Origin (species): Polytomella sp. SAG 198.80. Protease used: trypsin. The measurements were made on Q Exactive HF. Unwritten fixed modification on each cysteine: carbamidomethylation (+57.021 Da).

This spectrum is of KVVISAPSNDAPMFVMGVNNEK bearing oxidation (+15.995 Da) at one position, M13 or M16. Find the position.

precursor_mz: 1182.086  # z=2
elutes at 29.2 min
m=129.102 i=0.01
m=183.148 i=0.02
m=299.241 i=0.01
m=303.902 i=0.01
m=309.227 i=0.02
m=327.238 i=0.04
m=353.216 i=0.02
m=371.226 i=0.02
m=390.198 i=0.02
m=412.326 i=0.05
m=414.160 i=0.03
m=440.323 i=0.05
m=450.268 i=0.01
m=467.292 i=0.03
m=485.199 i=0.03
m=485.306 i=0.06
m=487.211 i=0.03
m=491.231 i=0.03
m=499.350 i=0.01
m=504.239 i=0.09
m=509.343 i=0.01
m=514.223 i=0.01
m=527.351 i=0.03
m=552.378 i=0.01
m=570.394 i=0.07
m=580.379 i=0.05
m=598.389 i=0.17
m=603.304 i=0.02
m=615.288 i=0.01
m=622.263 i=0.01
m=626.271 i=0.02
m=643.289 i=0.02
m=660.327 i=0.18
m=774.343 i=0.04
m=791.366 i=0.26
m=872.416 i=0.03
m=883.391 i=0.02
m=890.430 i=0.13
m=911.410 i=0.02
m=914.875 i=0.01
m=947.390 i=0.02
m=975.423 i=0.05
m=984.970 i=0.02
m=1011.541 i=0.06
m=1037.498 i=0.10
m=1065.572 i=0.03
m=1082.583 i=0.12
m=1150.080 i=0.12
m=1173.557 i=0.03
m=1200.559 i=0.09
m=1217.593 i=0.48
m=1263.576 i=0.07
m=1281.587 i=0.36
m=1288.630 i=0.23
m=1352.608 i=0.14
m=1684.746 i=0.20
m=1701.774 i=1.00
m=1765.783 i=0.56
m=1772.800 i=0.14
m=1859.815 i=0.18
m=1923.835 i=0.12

The assignment to M13 agrees with y8 at 890.430 and y9 at 1037.498, while the assignment to M16 does not. It is on M13, making the peptide KVVISAPSNDAPM[Oxidation]FVMGVNNEK.

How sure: firm, 99%
Explained peaks: {"y3": 390.198, "y4": 504.239, "y5": 603.304, "y6": 660.327, "y7": 791.366, "y8": 890.430, "y9": 1037.498, "y11": 1281.587, "y12": 1352.608, "y16": 1765.783, "y16++": 883.391, "y18": 1923.835, "b3": 327.238, "b4": 440.323, "b5": 527.351, "b6": 598.389, "b10": 1011.541, "b11": 1082.583, "y1-H2O": 129.102, "y4-NH3": 487.211, "y6-NH3": 643.289, "y7-NH3": 774.343, "y8-H2O": 872.416, "y11-CH4SO": 1217.593, "y11-H2O": 1263.576, "y12-CH4SO": 1288.630, "y16-CH4SO": 1701.774, "b3-H2O": 309.227, "b5-H2O": 509.343, "b6-H2O": 580.379, "a3": 299.241, "a4": 412.326, "a6": 570.394, "parent-CH4SO++": 1150.080, "parent-NH3++": 1173.557, "internal VISA": 371.226, "internal PSND": 414.160, "internal PSNDA": 485.199, "internal PM[Oxidation]FV": 491.231}